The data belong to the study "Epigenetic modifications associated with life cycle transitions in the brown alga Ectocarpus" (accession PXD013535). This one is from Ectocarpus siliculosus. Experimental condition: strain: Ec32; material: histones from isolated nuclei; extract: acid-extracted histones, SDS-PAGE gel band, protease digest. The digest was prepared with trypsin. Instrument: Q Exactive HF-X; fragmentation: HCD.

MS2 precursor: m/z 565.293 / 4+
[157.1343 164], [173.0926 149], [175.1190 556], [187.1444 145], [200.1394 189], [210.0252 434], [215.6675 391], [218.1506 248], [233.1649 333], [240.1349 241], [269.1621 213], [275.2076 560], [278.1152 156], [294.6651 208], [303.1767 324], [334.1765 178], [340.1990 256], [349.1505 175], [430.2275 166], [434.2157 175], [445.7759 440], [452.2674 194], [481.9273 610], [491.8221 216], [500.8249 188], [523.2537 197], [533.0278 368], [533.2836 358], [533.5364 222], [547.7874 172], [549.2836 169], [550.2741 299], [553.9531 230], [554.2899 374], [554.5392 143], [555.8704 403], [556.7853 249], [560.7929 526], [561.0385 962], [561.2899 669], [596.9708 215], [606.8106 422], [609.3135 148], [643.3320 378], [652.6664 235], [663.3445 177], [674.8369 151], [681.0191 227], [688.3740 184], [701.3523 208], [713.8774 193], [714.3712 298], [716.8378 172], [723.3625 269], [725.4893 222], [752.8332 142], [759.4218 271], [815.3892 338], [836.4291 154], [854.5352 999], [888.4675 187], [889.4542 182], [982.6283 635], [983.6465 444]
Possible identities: {"EALRESETLLRENEREQR": "strong"}
Modifications: none
Chemical formula: C91H156N32O35
Theoretical neutral mass: 2257.1411 Da
Share of listed intensity explained: 37%
Backbone bonds with an ion: 7 of 17
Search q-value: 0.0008
Taxon: Ectocarpus siliculosus
Order not fixed by the main ion series: E1-R4, S6-E7, T8-E12, N13-E14, R15-E16
Explained peaks: a2 (173.0926); y1 (175.1190); y4++ (294.6651); y2 (303.1767); b4-H2O (452.2674); y11+++ (481.9273); y8-NH3++ (550.2741); y13+++ (553.9531); y13+++ iso1 (554.2899); p-H2O++++ (560.7929); p-NH3++++ (561.0385); p-NH3++++ iso1 (561.2899); y14+++ (596.9708); y9-NH3++ (606.8106); b16+++ (652.6664); y10-NH3++ (663.3445); y11-NH3++ (713.8774); b12++ (714.3712); b7 (815.3892)